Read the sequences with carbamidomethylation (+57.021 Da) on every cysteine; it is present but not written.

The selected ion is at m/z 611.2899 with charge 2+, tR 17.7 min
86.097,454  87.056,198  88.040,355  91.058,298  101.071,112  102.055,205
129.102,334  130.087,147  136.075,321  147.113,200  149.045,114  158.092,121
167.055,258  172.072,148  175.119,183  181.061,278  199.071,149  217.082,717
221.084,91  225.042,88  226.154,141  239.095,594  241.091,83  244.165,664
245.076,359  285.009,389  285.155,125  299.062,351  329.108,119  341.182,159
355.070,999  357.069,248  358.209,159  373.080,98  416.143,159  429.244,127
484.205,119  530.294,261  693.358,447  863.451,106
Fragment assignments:
L/I immonium: 86.10
N immonium: 87.06
a1: 88.04
E immonium: 102.06
y1-H2O: 129.10
y1-NH3: 130.09
Y immonium: 136.08
y1: 147.11
int NG: 172.07
a2: 217.08
y2-H2O: 226.15
y2: 244.17
b2: 245.08
int NGL: 285.16
y3-NH3: 341.18
y3: 358.21
b4: 416.14
y4: 429.24
y5: 530.29
y6: 693.36
y8: 863.45
Assignment: DENGLYTANPK
Certainty: 0.99
Mods: none; Chemical formula: C52H80N14O20; Calculated monoisotopic mass: 1220.5673 Da; From protein: Aspartate/glutamate/uridylate kinase domain-containing protein (LMG27198_40490, A0A9W6GXZ3); Protein positions: 190-200; Neutral mass: 1220.565 Da; Residues whose order the peaks leave open: D1-E2

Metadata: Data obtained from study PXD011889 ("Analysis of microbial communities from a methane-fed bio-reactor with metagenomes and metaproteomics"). Experimental condition: organism: bioreactor microbial community (Methylocystis, Pseudoxanthomonas, Meiothermus); treatment: methane with selenate as electron acceptor. Proteins were cut into peptides with trypsin. Recorded with HCD fragmentation (instrument: Q Exactive Plus).